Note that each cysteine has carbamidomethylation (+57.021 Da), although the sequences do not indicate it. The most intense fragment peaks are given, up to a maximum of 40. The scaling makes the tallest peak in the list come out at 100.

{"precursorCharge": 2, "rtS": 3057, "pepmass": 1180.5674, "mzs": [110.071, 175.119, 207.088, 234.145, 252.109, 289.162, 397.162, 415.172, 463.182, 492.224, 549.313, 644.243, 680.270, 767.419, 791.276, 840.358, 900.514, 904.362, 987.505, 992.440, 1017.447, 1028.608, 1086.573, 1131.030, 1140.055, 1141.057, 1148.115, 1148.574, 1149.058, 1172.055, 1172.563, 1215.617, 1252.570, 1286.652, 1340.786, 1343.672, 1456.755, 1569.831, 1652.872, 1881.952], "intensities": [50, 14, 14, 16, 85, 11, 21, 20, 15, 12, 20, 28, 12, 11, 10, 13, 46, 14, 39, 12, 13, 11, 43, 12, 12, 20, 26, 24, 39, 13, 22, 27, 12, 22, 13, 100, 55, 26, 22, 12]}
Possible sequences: {"HNYNDM(+15.99)LLGAEVGYAFFINR": "90%"}
Modified residues: oxidation on M6; Explained intensity: 70%; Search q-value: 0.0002; Stretches of unproven order: H1-N2, N4-D5, G13-Y14, A15-F16, F17-I18
Peaks accounted for: H immonium (110.071) | y1 (175.119) | b2 (252.109) | y2 (289.162) | b3-H2O (397.162) | b3 (415.172) | y4 (549.313) | b5 (644.243) | y6 (767.419) | b6 (791.276) | b7-CH4SO (840.358) | b7 (904.362) | y8 (987.505) | b8 (1017.447) | y9 (1086.573) | p-NH3++ (1172.055) | p-NH3++ isotope (1172.563) | y10 (1215.617) | y11 (1286.652) | y12 (1343.672) | y13 (1456.755) | y14 (1569.831) | y15-CH4SO (1652.872) | y17-CH4SO (1881.952)

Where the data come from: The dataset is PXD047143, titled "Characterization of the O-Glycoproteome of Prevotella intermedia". Derived from Prevotella intermedia ATCC 25611 = DSM 20706. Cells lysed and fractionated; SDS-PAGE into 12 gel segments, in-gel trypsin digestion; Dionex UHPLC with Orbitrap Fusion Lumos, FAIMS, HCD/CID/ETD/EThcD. Experimental condition: strain: ATCC 25611. Proteolysis: trypsin. The experiment used Orbitrap Fusion Lumos as its mass spectrometer.